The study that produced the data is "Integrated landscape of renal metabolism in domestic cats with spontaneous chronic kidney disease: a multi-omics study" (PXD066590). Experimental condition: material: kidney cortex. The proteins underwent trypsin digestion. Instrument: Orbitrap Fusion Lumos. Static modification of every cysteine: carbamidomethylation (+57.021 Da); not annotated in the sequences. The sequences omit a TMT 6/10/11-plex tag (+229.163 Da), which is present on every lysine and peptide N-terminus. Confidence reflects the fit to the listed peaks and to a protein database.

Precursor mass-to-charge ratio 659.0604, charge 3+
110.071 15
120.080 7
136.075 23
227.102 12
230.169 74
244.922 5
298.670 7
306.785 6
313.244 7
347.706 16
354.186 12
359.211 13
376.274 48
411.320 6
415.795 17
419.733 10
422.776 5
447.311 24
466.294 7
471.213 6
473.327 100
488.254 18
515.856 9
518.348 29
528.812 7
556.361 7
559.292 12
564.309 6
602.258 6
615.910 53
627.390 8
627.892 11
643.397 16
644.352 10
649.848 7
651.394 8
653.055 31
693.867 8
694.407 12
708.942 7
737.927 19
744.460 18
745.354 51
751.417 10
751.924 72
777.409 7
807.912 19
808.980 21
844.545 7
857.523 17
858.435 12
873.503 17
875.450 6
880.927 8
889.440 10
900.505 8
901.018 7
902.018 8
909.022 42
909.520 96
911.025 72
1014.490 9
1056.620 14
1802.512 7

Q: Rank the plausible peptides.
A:
1. EEAADLSSLKPK, 99%

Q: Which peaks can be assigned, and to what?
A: 230.169 -> tag ion; 359.211 -> b1; 376.274 -> y1; 415.795 -> y3(2+); 473.327 -> y2; 488.254 -> b2; 515.856 -> y5(2+); 559.292 -> b3; 615.910 -> y7(2+); 653.055 -> p-H2O(3+); 708.942 -> y9(2+); 744.460 -> y10(2+); 745.354 -> b5; 751.924 -> b10(2+); 808.980 -> y11(2+); 858.435 -> b6; 1014.490 -> b8-H2O

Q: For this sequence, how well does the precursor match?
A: Against the calculated m/z of 659.0608, the error is -0.6 ppm.

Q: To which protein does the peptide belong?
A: Peroxiredoxin-like 2A (PRXL2A, A0ABI7Z931), residues 144 to 155.